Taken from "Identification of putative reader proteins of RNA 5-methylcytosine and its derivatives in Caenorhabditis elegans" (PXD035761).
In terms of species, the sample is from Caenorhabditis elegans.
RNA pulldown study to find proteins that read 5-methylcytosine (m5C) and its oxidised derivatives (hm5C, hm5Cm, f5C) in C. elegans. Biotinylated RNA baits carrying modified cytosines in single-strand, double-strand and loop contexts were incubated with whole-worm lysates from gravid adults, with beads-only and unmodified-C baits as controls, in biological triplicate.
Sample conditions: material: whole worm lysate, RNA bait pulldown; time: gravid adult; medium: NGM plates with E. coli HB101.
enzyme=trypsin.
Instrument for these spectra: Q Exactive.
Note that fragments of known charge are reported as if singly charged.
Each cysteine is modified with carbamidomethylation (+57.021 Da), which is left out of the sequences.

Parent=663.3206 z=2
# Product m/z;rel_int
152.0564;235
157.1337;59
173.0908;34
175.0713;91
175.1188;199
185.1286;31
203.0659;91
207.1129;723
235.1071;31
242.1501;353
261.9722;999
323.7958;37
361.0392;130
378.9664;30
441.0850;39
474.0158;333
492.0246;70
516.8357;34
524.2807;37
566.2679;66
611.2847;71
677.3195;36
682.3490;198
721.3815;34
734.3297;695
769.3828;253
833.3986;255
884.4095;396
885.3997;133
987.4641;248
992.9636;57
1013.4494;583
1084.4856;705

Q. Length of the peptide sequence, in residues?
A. 13 residues.

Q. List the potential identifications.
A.
  GAIAEDSGTYSVR	high

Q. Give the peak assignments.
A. {"y1": 175.1188, "y4": 524.2807, "y6": 682.3490, "y7": 769.3828, "y8": 884.4095, "y9": 1013.4494, "y10": 1084.4856, "b3": 242.1501}

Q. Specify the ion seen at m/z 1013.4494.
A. The annotation at m/z 1013.4494 is y9, which stands for the last 9 residues (EDSGTYSVR), charge 1+.